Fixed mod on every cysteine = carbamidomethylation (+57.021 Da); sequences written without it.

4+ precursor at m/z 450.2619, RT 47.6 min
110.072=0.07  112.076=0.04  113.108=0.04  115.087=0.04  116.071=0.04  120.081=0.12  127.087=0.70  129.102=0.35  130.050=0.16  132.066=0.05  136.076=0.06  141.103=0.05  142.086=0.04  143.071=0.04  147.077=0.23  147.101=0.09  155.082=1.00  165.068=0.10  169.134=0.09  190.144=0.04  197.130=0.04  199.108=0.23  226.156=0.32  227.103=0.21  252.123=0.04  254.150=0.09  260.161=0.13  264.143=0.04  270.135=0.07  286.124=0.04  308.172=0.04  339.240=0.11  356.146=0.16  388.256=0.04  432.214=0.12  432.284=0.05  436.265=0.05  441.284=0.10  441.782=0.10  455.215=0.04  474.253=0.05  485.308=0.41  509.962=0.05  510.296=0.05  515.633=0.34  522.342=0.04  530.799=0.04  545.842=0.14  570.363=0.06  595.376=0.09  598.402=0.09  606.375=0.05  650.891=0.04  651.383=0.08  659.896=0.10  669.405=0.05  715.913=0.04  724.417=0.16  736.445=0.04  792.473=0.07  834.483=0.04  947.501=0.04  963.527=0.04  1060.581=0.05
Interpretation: GPVPEEVGLKGHLPKLQ - 99%
Mods: none
Chemical formula: C82H136N22O23
Theoretical neutral mass: 1797.0149 Da
Share of listed intensity explained: 69%
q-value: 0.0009
Protein: Protein AHNAK2 (AHNAK2, Q8IVF2)
Residues: 2224-2240
Protein's organism: Homo sapiens
Observed mass: 1797.018 Da
Order taken from the database: G1-P2, G8-K10, G11-L13
Matched peaks:
155.082: b2
127.087: a2
485.308: y4
515.633: y14^3
226.156: a3
199.108: internal-PE-CO
147.077: y1
227.103: internal-PE
724.417: y13^2
356.146: internal-PEE
130.050: y1-NH3
545.842: y10^2
260.161: y2
339.240: internal-LPK
659.896: y12^2
169.134: internal-PV-CO
595.376: y11^2
254.150: b3
651.383: y12-NH3^2
110.072: imm(H)
792.473: y7
436.265: internal-LKGH
650.891: y12-H2O^2
388.256: y3
308.172: internal-GHL
715.913: y13-NH3^2
197.130: internal-PV
455.215: internal-VPEE

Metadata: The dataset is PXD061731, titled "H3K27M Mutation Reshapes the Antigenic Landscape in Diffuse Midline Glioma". In terms of species, the sample is from Homo sapiens. Cell pellets lysed in CHAPS buffer; HLA-I complexes immunoprecipitated with W6/32 on magnetic protein A beads; acid elution, C18 cleanup, stepwise acetonitrile fractions pooled into three pools; nanoLC C18 90-min gradient, Orbitrap Exploris 480 DDA, HCD. Digestion protocol: none (no protease). The instrument was Orbitrap Exploris 480, and the fragmentation method was HCD.